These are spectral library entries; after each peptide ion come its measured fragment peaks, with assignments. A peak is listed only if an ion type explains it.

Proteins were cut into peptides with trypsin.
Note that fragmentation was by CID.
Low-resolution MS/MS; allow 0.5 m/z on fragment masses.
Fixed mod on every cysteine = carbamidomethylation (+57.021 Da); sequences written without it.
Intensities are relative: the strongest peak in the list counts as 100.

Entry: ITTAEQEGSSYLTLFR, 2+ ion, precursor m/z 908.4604
322.17 26% y2; 435.19 69% y3; 536.19 100% y4; 616.24 25% a6; 649.26 36% y5
755.17 24% b7-H2O; 773.17 31% b7; 801.43 36% y14^2; 812.35 19% y6; 813.21 27% b8-NH3
899.12 73% precursor-H2O^2; 986.37 27% y8; 1043.43 77% y9; 1172.36 57% y10; 1173.42 31% y10+i
1280.52 33% b12; 1281.48 29% b12+i; 1300.58 42% y11; 1301.55 37% y11+i; 1429.51 20% y12
P(correct): 99%